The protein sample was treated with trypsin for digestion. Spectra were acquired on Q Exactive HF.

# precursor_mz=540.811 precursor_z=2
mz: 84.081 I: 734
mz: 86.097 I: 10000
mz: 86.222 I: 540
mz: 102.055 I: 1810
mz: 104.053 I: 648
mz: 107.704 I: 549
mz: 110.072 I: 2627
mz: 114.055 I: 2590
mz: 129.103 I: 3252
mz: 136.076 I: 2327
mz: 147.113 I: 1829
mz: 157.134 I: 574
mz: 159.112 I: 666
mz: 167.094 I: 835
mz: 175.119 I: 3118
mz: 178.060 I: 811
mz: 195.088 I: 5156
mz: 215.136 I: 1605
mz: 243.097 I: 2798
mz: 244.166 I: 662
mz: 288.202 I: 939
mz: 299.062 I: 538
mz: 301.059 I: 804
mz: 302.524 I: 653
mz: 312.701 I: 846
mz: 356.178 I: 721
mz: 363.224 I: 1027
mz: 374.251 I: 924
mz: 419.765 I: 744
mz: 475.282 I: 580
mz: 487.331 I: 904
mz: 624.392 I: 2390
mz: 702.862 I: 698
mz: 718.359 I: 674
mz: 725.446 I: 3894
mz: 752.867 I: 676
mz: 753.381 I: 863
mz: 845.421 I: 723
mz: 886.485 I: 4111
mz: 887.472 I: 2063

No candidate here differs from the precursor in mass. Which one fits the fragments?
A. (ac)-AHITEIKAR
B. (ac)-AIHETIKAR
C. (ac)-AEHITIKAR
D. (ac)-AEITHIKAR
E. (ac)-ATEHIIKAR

D fits best. The number of matched b and y ions is 4 for A, 4 for B, 6 for C, 11 for D and 4 for E.

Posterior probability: 99%
Identified fragments: 84.081 immonium K-NH3 | 86.097 immonium L/I | 102.055 immonium E | 110.072 immonium H | 114.055 b1 | 175.119 y1 | 243.097 b2 | 312.701 y5(2+) | 356.178 b3 | 363.224 y6(2+) | 374.251 y3 | 419.765 y7(2+) | 475.282 y8-H2O(2+) | 487.331 y4 | 624.392 y5 | 725.446 y6